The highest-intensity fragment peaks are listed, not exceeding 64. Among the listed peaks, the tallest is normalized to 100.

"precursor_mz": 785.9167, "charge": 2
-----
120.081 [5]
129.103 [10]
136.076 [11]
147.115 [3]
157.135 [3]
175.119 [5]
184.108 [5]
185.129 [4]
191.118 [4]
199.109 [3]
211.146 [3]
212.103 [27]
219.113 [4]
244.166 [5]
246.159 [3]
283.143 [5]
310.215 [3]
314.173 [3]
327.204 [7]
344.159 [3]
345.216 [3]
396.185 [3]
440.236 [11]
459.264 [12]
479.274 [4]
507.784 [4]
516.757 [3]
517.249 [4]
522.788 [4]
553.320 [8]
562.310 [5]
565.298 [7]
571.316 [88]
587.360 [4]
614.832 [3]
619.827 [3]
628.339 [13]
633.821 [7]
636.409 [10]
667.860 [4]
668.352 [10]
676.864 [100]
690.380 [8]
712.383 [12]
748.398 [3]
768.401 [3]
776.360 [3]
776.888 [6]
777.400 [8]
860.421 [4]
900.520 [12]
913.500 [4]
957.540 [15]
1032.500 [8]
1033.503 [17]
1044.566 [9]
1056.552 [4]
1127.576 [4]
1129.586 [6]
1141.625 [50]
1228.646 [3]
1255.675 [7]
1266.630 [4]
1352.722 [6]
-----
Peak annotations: {"175.119": "y1 +R", "246.159": "y2 +A", "440.236": "y4 +GH", "553.320": "y5 +I", "690.380": "y6 +H", "900.520": "y8 +PL", "957.540": "y9 +G", "479.274": "y9(2+)", "1044.566": "y10 +S", "522.788": "y10(2+)", "1141.625": "y11 +P", "571.316": "y11(2+)", "1255.675": "y12 +N", "628.339": "y12(2+)", "1352.722": "y13 +P", "676.864": "y13(2+)", "712.383": "y14(2+) +A", "219.113": "b2 +FA", "562.310": "y11-18(2+)", "619.827": "y12-17(2+)", "667.860": "y13-18(2+)", "668.352": "y13-17(2+)", "191.118": "a2", "777.400": "precursor-17(2+)", "184.108": "PN-28 internal", "211.146": "PL internal", "212.103": "PN internal", "283.143": "APN internal", "120.081": "imm(F)"}
Proposed sequence: FAPNPSGPLHIGHAR [confident]
Elemental formula: C71H107N23O18
Calculated monoisotopic mass: 1569.8164 Da
Backbone bonds with an ion: 12 of 14
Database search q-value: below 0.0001
Source protein: Glutamate--tRNA ligase (gltX, Q6LYI0)
Protein positions: 98-112
Precursor neutral mass: 1569.819 Da
Stretches of unproven order: P8-L9, G12-H13

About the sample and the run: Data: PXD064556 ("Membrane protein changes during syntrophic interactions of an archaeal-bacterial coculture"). Species listed for the study: Nitratidesulfovibrio vulgaris str. Hildenborough and Methanococcus maripaludis S2. Recorded for this sample: treatment: monoculture; material: whole cells; medium: CCMA medium, anaerobic, 37 °C; time: stationary phase. Proteolytic enzyme: trypsin. These are HCD spectra acquired on Orbitrap Exploris 480.